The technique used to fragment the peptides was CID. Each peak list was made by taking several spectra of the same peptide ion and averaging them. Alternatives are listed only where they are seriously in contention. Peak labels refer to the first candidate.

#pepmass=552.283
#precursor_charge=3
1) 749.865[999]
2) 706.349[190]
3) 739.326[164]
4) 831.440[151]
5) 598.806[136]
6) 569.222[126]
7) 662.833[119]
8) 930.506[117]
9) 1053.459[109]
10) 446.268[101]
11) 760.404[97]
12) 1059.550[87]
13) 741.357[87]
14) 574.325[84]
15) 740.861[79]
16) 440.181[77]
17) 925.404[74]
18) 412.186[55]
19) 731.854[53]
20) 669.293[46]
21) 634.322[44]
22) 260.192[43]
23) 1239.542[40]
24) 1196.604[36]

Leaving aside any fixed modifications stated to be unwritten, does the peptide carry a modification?
No modification to report.

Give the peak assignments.
y2	260.192
y3	446.268
y4	574.325
y9(2+)	598.806
y10(2+)	634.322
y11(2+)	662.833
y12(2+)	706.349
y13-18(2+)	740.861
y13-17(2+)	741.357
y13(2+)	749.865
y5	760.404
y6	831.440
y7	930.506
y8	1059.550
y9	1196.604

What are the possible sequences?
GVSSGAHEVAWQWLK
Probability: 99%

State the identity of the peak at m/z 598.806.
The ion observed at m/z 598.806 is y9(2+). It represents the last 9 residues (HEVAWQWLK), charge 2+.

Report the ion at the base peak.
The peak at m/z 749.865 is assigned to y13(2+), which represents the last 13 residues (SSGAHEVAWQWLK), charge 2+.

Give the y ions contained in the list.
y2, y3, y4, y5, y6, y7, y8, y9, y10, y11, y12 and y13.